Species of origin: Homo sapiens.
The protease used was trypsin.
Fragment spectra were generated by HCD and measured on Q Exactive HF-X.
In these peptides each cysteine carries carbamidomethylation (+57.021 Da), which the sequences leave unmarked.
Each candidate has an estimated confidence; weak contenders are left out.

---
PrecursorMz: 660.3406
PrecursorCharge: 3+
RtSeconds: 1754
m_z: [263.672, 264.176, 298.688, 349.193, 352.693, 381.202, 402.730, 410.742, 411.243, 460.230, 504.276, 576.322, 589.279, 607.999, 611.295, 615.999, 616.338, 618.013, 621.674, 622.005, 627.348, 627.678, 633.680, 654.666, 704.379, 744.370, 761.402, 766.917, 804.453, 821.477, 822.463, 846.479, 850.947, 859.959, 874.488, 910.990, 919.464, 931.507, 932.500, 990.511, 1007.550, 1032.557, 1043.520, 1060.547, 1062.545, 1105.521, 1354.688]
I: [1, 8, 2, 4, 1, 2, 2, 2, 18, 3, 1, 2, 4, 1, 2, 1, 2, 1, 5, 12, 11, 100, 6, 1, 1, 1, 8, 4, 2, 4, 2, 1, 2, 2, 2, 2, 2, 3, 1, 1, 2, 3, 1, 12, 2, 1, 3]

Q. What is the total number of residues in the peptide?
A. Peptide length = 17 residues.

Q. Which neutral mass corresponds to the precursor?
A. M = (m/z − 1.00728) × 3 = 1978.000 Da.

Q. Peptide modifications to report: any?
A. Yes, namely a heavy SILAC label on R1, phosphorylation on S13, a heavy SILAC label on R16 and a heavy SILAC label on R17.

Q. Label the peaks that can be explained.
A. [(264.176, "y4(2+)"), (919.464, "y7 +PQS[Phospho]"), (460.230, "y7(2+)"), (1105.521, "y9 +GE"), (349.193, "b3 +R[Label:13C(6)]AD"), (576.322, "b5 +LN"), (704.379, "b6 +Q"), (352.693, "b6(2+)"), (761.402, "b7 +G"), (381.202, "b7(2+)"), (874.488, "b8 +I"), (931.507, "b9 +G"), (1060.547, "b10 +E"), (298.688, "y5-H3PO4(2+)"), (821.477, "y7-H3PO4"), (411.243, "y7-H3PO4(2+)"), (1007.550, "y9-H3PO4"), (504.276, "y9-H3PO4(2+)"), (766.917, "y14-H3PO4(2+)"), (859.959, "y16-H3PO4(2+)"), (744.370, "b7-NH3"), (1043.520, "b10-NH3"), (1354.688, "b13-H3PO4"), (850.947, "b16-H3PO4(2+)"), (1032.557, "a10"), (627.678, "prec-H3PO4(3+)"), (654.666, "prec-NH3(3+)")]

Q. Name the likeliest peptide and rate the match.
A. R[Label:13C(6)]ADLNQGIGEPQS[Phospho]PSR[Label:13C(6)]R[Label:13C(6)] (confidence 0.95)

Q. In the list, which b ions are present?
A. b3, b5, b6, b7, b8, b9 and b10.